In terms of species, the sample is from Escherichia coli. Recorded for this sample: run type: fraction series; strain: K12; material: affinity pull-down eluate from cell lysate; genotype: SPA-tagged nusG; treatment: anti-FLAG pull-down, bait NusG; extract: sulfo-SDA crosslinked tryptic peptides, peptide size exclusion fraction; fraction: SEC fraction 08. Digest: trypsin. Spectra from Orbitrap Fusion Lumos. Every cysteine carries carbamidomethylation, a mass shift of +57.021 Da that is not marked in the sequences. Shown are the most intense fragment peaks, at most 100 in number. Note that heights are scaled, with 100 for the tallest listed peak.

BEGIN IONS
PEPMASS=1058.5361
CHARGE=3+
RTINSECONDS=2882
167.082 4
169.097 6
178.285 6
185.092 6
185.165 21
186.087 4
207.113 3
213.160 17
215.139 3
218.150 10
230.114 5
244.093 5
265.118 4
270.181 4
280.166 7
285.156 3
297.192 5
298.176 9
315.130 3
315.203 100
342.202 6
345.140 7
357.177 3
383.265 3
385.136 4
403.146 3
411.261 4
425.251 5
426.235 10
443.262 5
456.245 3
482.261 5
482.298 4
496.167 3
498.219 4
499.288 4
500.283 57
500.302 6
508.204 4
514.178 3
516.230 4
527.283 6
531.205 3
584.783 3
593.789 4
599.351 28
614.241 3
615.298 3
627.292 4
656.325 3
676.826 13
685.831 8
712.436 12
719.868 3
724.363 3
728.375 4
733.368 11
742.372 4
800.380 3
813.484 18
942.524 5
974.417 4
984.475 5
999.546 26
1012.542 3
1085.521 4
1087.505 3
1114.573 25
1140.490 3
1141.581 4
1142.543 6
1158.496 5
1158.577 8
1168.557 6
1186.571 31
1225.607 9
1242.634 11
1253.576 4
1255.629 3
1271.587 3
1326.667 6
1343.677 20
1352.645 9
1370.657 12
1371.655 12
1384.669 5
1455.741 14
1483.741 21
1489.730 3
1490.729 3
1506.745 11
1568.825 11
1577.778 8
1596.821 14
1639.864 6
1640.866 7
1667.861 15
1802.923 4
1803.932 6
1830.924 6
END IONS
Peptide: VLENAEGDRTTPSIIAYTQDGETLVGQPAK
Assignment confidence: firm
Elemental formula: C136H221N37O50
Calculated mass: 3172.5888 Da
Backbone bonds with an ion: 24 of 29
Protein's organism: Escherichia coli
Stretches of unproven order: V1-L2, G7-R9, P12-S13, A29-K30
Fragment matches:
167.08 internal-PS-H2O
169.10 internal-PA
185.09 internal-PS
185.17 a2
186.09 internal-NA
213.16 b2
215.14 internal-TL
218.15 y2
230.11 internal-TQ
244.09 internal-EN
265.12 internal-YT
270.18 internal-LVG
285.16 internal-VGQ
297.19 y3-H2O
298.18 y3-NH3
315.13 internal-ENA
315.20 y3
342.20 b3
345.14 internal-TQD
357.18 internal-LEN
403.15 internal-DGET
411.26 internal-PSII
425.25 y4-H2O
426.24 y4-NH3
443.26 y4
456.25 b4
482.30 internal-PSIIA
499.29 a5
500.28 y5
508.20 internal-YTQD
527.28 b5
584.78 b11-H2O(2+)
593.79 b11(2+)
599.35 y6
656.33 b6
676.83 b13-H2O(2+)
685.83 b13(2+)
712.44 y7
733.37 b14-H2O(2+)
742.37 b14(2+)
813.48 y8
942.52 y9
984.48 b9
999.55 y10
1085.52 b10
1114.57 y11
1158.58 a11
1168.56 b11-H2O
1186.57 b11
1225.61 y12-NH3
1242.63 y12
1343.68 y13
1352.65 b13-H2O
1370.66 b13
1371.66 b13 13C
1455.74 a14
1483.74 b14
1489.73 y14-NH3
1490.73 y14-NH3 13C
1506.75 y14
1568.83 a15
1577.78 y15
1596.82 b15
1639.86 a16
1640.87 a16 13C
1667.86 b16
1802.92 a17
1803.93 a17 13C
1830.92 b17